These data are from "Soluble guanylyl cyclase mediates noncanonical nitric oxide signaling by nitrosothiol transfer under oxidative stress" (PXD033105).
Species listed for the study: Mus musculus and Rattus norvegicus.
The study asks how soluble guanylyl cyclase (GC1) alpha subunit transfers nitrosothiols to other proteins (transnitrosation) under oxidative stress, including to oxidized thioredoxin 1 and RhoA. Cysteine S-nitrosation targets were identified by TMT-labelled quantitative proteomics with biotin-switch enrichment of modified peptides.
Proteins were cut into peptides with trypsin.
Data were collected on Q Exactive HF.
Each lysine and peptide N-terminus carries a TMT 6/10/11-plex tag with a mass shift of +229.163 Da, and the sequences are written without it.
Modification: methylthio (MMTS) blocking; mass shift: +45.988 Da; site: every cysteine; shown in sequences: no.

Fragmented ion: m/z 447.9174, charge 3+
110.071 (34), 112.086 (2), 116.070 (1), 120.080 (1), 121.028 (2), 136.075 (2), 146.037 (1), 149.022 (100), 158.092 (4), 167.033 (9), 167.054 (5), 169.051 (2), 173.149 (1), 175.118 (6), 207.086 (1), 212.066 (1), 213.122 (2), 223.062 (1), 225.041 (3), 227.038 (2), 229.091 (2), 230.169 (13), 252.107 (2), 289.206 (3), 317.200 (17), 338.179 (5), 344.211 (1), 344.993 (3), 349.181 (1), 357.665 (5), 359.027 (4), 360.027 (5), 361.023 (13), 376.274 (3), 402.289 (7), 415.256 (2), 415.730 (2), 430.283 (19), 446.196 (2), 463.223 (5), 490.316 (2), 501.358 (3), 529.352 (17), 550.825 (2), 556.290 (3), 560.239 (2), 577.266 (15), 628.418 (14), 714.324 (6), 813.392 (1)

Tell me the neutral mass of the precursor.
First m/z − 1.00728, then × 3: 1340.730 Da.

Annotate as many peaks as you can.
* 175.118 = y1 +R
* 349.181 = y3 +SS
* 463.223 = y4 +N
* 577.266 = y5 +N
* 714.324 = y6 +H
* 357.665 = y6 2+
* 813.392 = y7 +V
* 317.200 = b1 +S
* 430.283 = b2 +L
* 529.352 = b3 +V
* 628.418 = b4 +V
* 158.092 = y1-NH3
* 446.196 = y4-NH3
* 560.239 = y5-NH3
* 289.206 = a1
* 402.289 = a2
* 501.358 = a3
* 229.091 = int(NN)
* 252.107 = int(HN)
* 110.071 = imm H
* 112.086 = imm R-NH3
* 230.169 = whole tag

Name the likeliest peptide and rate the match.
SLVVHNNSSR - 0.99

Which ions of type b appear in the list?
b1, b2, b3 and b4.